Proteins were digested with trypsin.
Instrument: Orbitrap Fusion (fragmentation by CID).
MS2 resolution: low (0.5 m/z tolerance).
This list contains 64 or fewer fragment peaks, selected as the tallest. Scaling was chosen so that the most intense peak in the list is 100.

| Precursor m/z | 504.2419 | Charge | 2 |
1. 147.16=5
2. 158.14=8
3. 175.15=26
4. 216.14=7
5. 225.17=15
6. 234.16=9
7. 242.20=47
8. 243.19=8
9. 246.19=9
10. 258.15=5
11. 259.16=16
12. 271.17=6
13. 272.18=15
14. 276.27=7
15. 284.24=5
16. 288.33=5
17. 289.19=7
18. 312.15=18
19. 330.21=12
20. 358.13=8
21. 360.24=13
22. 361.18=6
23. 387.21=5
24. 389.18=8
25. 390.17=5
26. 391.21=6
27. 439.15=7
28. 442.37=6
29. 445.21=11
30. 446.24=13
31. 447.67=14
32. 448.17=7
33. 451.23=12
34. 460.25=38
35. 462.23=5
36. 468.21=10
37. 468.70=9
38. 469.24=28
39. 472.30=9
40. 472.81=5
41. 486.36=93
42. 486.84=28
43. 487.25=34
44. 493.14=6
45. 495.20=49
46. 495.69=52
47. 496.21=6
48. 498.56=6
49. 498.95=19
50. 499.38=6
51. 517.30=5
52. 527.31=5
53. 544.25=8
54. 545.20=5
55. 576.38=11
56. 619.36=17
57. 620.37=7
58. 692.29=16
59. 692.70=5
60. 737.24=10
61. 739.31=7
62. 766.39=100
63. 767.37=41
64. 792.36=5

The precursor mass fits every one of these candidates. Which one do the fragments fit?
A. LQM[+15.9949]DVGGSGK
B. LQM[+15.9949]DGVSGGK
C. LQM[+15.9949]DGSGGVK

C. Matched b and y ions: 6 for A, 6 for B and 8 for C.

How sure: high, 98%
What each peak is:
y8: 766.39
b4-H2O or y6-H2O: 486.36
prec-H2O^2: 495.69
b2: 242.20
y8 13C: 767.37
y7: 619.36
b2-NH3: 225.17
y9^2: 447.67
y4: 360.24
y2: 246.19
b5-NH3: 544.25
b3: 389.18
y1: 147.16